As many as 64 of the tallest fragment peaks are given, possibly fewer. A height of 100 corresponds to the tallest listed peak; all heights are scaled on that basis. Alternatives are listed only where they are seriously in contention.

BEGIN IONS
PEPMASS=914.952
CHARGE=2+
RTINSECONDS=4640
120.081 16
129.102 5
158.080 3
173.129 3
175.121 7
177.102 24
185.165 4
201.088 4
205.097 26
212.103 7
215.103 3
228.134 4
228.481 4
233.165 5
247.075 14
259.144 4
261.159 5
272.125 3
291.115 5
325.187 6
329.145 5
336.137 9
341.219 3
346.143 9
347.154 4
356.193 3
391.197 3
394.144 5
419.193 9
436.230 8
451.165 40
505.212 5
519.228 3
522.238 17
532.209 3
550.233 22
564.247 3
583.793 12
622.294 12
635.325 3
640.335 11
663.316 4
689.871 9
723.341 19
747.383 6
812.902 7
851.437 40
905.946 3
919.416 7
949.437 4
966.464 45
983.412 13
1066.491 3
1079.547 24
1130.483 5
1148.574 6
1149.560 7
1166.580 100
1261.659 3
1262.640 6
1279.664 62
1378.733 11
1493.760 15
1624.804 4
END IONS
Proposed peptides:
1) GFMDVISIDKTGENFR (confident, 99%)
PTMs: none | Molecular formula: C80H125N21O26S | Calculated monoisotopic mass: 1827.8825 Da | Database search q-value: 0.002 | Order not shown by the fragments: G1-F2, G12-E13, N14-F15
Explained peaks: 120.081 = immonium F | 175.121 = y1 | 177.102 = a2 | 205.097 = b2 | 215.103 = int DV | 247.075 = int MD | 336.137 = b3 | 346.143 = int MDV | 394.144 = int FMD | 436.230 = y3 | 451.165 = b4 | 522.238 = a5 | 550.233 = b5 | 583.793 = y10^2 | 622.294 = y5 | 635.325 = a6 | 640.335 = y11^2 | 663.316 = b6 | 689.871 = y12^2 | 723.341 = y6 | 747.383 = y13^2 | 812.902 = y14^2 | 851.437 = y7 | 905.946 = precursor-H2O^2 | 949.437 = y8-NH3 | 966.464 = y8 | 1079.547 = y9 | 1148.574 = y10-H2O | 1149.560 = y10-NH3 | 1166.580 = y10 | 1261.659 = y11-H2O | 1262.640 = y11-NH3 | 1279.664 = y11 | 1378.733 = y12 | 1493.760 = y13 | 1624.804 = y14

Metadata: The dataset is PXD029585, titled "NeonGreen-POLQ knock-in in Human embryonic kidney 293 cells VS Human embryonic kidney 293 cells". Derived from Homo sapiens. Conditions of this sample: strain: HEK-293T; material: nuclear extract; extract: mNeonGreen-Trap immunoprecipitation. The proteins were cleaved with trypsin. Instrument and fragmentation method: Orbitrap Exploris 480, HCD.